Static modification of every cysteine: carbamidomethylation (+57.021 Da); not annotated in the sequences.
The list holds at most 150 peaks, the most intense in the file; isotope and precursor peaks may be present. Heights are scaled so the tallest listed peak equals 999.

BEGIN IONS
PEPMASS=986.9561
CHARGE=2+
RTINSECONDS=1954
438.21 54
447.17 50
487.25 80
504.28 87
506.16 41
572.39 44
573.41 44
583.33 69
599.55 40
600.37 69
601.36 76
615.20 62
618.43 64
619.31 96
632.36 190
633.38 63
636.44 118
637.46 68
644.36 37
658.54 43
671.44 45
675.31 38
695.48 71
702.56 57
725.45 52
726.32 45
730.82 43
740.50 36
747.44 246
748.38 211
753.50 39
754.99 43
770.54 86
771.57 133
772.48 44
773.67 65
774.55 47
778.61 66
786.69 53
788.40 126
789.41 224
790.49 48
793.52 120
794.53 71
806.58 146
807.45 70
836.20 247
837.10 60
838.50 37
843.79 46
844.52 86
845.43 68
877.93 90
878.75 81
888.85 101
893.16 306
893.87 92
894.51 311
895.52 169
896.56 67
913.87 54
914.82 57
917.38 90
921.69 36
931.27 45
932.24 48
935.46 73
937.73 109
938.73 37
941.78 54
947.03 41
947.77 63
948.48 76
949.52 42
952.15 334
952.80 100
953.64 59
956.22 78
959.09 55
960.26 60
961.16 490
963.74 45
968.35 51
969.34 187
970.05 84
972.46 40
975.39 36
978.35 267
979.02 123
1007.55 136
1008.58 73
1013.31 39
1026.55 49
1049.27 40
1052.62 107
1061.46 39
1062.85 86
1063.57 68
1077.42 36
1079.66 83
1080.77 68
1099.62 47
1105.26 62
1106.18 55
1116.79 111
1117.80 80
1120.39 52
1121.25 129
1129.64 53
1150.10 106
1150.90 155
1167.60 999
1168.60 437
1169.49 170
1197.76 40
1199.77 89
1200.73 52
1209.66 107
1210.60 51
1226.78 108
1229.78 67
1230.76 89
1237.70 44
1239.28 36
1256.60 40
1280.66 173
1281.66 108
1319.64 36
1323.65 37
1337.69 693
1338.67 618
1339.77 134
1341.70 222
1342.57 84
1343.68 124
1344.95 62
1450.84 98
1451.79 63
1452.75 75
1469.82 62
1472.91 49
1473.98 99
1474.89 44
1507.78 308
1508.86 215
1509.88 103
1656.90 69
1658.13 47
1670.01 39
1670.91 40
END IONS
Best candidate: STNYGLGICIFDQGGNEK
Est. probability: 0.99
Lower-ranked matches: -
Modifications: only the fixed ones
Explained intensity: 48%
Bond coverage: 12 of 17
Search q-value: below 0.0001
Order taken from the database: S1-T2, G14-K18
Annotated peaks:
| m/z | ion |
|---|---|
| 438.21 | a4 |
| 487.25 | y5-NH3 |
| 504.28 | y5 |
| 618.43 | b6-H2O |
| 619.31 | b6-NH3 |
| 632.36 | y6 |
| 633.38 | y6 M+1 |
| 636.44 | b6 |
| 675.31 | b7-H2O |
| 747.44 | y7 |
| 788.40 | b8-H2O |
| 789.41 | b8-NH3 |
| 790.49 | b8-NH3 M+1 |
| 806.58 | b8 |
| 807.45 | b8 M+1 |
| 836.20 | y15^2 |
| 893.16 | y16^2 |
| 894.51 | y8 |
| 895.52 | y8 M+1 |
| 948.48 | b9-H2O |
| 1007.55 | y9 |
| 1008.58 | y9 M+1 |
| 1079.66 | b10 |
| 1080.77 | b10 M+1 |
| 1167.60 | y10 |
| 1168.60 | y10 M+1 |
| 1209.66 | b11-NH3 |
| 1210.60 | b11-NH3 M+1 |
| 1226.78 | b11 |
| 1280.66 | y11 |
| 1281.66 | y11 M+1 |
| 1319.64 | y12-H2O |
| 1323.65 | b12-H2O |
| 1337.69 | y12 |
| 1338.67 | y12 M+1 |
| 1341.70 | b12 |
| 1342.57 | b12 M+1 |
| 1450.84 | y13 |
| 1452.75 | b13-NH3 |
| 1469.82 | b13 |
| 1507.78 | y14 |
| 1508.86 | y14 M+1 |

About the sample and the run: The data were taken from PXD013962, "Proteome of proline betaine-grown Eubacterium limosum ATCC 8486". Biological source: Eubacterium limosum. Sample details: strain: ATCC 8486; material: cells; medium: defined medium with 50 mM proline betaine; treatment: growth substrate proline betaine. Enzyme used for proteolysis: trypsin. The spectra were recorded on Orbitrap Fusion. Fragments were measured at unit resolution, so match them within 0.5 m/z.